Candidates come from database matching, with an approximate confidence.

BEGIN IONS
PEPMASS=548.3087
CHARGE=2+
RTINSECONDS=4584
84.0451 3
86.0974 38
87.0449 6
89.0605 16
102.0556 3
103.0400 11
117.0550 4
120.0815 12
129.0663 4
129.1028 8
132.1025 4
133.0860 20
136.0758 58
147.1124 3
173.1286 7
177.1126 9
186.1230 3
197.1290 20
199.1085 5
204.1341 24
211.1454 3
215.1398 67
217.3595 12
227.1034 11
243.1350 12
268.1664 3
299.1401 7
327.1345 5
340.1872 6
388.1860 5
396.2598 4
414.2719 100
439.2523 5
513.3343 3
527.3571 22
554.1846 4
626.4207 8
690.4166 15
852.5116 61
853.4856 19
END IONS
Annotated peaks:
84.0451 immonium E-H2O
86.0974 immonium L/I
102.0556 a1+
129.1028 y1-H2O+
136.0758 immonium Y
147.1124 y1+
186.1230 y2-H2O+
204.1341 y2+
211.1454 internal LP
215.1398 a2+
243.1350 b2+
268.1664 internal PLG
299.1401 internal YY-CO
327.1345 internal YY
388.1860 b3-H2O+
396.2598 y4-H2O+
414.2719 y4+
527.3571 y5+
690.4166 y6+
853.4856 y7+
Proposed peptide: EIYYLPLGK (prob. 99%)
Calculated monoisotopic mass: 1094.6012 Da
Precursor mass error: +1.5 ppm
Protein match: Protein DOP1A (DOP1A, Q5JWR5)
Organism: Homo sapiens
Neutral mass: 1094.603 Da
Order not fixed by the main ion series: E1-I2, P6-L7

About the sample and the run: The sample derives from Homo sapiens. Conditions of this sample: extract: MHC class I immunoprecipitated peptides. A protease was not used on the sample before the peptides were measured. Acquisition instrument: orbitrap.